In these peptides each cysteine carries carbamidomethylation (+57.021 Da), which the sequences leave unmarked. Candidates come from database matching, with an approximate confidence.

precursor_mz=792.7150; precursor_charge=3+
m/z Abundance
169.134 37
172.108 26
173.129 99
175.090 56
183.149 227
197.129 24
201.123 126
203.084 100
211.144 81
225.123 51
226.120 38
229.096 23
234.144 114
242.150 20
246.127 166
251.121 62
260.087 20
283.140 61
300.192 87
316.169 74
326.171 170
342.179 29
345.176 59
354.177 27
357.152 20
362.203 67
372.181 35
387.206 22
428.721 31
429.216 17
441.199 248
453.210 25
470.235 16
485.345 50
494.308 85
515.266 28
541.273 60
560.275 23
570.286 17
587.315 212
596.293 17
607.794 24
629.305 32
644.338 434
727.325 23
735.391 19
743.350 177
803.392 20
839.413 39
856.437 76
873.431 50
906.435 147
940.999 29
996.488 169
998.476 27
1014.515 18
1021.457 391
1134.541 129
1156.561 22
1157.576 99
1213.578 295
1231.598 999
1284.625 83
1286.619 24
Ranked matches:
* MALAQNNLASMPLDDFGPQQSK (prob. 99%)
Elemental formula: C101H162N28O34S2
Calculated monoisotopic mass: 2375.1250 Da
Matched intensity: 76%
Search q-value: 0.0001
Protein match: Putative GTP binding protein (NVIE_006170, A0A060HHK9)
Residues: 186-207
Protein's organism: Nitrososphaera viennensis
Measured neutral mass: 2375.123 Da
Residues the ladder does not order: M1-A2, A9-S10, D15-F16, P18-Q19, S21-K22
Labelled peaks:
y2 +SK 234.144
y3 +Q 362.203
y5 +PQ 587.315
y6 +G 644.338
y8 +DF 906.435
y9 +D 1021.457
y10 +L 1134.541
y11 +P 1231.598
b2 +MA 203.084
b3 +L 316.169
b4 +A 387.206
b5 +Q 515.266
b6 +N 629.305
b7 +N 743.350
b8 +L 856.437
b10 +AS 1014.515
y3-NH3 345.176
y5-NH3 570.286
y11-H2O 1213.578
y11-NH3 2+ 607.794
b8-NH3 839.413
b10-H2O 996.488
a2 175.090
int PL-CO 183.149
int PL 211.144
int PQ 226.120
int GPQ 283.140
int PLD 326.171
int NNL 342.179
int PQQ 354.177
int QNN 357.152
int SMPL 429.216
int PLDD 441.199
int QNNL 470.235

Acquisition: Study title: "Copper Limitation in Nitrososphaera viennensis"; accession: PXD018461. The specimen is from Nitrososphaera viennensis EN76. The study examines how the soil ammonia-oxidizing archaeon Nitrososphaera viennensis responds to copper limitation induced by the chelator TETA. Transcriptomics compared copper-limited and copper-replete cultures. Proteomics covered only two copper-limited cultures harvested on day 13, with no control proteomes. Experimental condition: strain: EN76; material: cells; treatment: copper limitation (TETA chelator); time: 13 days; extract: TRIzol protein extract. Enzyme used for proteolysis: trypsin. The data come from Q Exactive Plus. The peak lists were processed by MaxQuant, which moves fragments of known charge to their 1+ m/z.